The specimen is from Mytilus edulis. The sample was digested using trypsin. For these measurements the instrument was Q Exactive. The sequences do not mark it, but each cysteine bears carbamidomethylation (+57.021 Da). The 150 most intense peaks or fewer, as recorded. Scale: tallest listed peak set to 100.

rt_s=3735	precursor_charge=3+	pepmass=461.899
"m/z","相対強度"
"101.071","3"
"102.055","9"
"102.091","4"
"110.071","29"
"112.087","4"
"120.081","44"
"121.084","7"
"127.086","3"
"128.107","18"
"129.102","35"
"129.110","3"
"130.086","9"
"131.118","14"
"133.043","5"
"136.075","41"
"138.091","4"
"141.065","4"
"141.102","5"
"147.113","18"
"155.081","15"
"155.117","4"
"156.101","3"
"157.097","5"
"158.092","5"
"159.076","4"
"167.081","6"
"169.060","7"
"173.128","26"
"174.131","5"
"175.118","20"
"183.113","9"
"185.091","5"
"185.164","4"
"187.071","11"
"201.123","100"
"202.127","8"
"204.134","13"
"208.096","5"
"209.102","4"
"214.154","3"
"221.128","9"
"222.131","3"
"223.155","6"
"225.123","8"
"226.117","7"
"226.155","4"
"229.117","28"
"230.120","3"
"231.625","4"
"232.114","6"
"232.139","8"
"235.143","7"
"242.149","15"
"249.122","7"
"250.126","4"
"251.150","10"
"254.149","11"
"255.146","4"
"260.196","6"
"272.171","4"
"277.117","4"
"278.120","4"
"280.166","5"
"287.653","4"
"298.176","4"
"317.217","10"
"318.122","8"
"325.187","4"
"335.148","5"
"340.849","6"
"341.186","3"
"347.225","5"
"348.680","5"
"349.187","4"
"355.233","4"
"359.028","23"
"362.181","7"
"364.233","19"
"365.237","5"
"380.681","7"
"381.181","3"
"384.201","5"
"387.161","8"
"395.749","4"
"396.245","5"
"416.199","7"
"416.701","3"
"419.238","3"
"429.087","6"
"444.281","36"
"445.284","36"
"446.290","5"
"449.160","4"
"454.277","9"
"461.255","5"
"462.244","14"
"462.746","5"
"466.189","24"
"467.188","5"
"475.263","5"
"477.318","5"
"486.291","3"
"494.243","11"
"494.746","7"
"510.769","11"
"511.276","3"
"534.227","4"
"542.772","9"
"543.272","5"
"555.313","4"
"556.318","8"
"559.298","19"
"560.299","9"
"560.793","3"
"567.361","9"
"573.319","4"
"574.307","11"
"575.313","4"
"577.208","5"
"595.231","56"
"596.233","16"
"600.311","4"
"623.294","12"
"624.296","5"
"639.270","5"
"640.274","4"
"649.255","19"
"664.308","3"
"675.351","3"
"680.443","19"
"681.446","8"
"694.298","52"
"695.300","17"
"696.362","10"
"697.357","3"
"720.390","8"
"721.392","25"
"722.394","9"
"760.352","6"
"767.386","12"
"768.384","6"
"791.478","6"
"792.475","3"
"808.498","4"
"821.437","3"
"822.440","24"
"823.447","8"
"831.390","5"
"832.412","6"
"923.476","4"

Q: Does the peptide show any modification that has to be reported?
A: Yes. What should be reported: oxidation on M10.

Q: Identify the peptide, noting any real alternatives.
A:
1. EGLPGVAHGM(ox)FPR	0.99

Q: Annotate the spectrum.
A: 102.06 a1, 110.07 H immonium, 112.09 R-NH3 immonium, 120.08 F immonium, 121.08 F immonium M+1, 158.09 y1-NH3, 159.08 a2, 169.06 b2-H2O, 175.12 y1, 187.07 b2, 255.15 y2-NH3, 272.17 y2, 348.68 y6-CH4SO++, 362.18 y10+++, 380.68 y6++, 381.18 y6++ M+1, 384.20 y7-CH4SO++, 416.20 y7++, 416.70 y7++ M+1, 419.24 y3, 462.24 y9-CH4SO++, 462.75 y9-CH4SO++ M+1, 494.24 y9++, 494.75 y9++ M+1, 510.77 y10-CH4SO++, 511.28 y10-CH4SO++ M+1, 542.77 y10++, 543.27 y10++ M+1, 559.30 y5-CH4SO, 560.30 y5-CH4SO M+1, 623.29 y5, 624.30 y5 M+1, 760.35 y6, 831.39 y7, 923.48 y9-CH4SO